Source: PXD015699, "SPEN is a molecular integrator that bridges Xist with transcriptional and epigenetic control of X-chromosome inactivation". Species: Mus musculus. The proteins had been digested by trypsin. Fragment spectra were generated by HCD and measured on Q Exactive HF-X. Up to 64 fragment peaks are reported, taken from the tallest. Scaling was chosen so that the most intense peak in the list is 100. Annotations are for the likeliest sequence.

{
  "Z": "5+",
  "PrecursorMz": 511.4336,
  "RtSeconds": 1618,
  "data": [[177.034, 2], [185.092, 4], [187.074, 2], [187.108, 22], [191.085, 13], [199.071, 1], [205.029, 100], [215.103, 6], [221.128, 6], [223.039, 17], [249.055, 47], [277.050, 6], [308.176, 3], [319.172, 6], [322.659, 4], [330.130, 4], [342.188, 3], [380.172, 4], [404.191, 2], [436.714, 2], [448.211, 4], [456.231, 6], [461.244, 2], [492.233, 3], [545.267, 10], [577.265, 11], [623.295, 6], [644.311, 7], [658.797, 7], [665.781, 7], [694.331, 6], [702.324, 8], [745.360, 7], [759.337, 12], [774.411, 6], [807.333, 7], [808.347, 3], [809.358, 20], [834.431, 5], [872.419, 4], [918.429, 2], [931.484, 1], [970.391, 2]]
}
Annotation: 319.172 [y3], 456.231 [y4], 644.311 [y6], 322.659 [y6^2], 759.337 [y7], 380.172 [y7^2], 872.419 [y8], 436.714 [y8^2], 702.324 [y19^3], 492.233 [y9-NH3^2], 191.085 [a2]
Top candidate: SMETPAHDRTEPSNQLDSTHSGR, probability 0.90
PTMs: none | Mass error: +0.2 ppm | Bonds covered: 6 of 22 | Protein: Inactive histone-lysine N-methyltransferase 2E (Kmt2e, Q3UG20) | Species: Mus musculus | Measured neutral mass: 2552.132 Da | Residues the ladder does not order: S1-T4, P5-Q15, S18-T19, S21-R23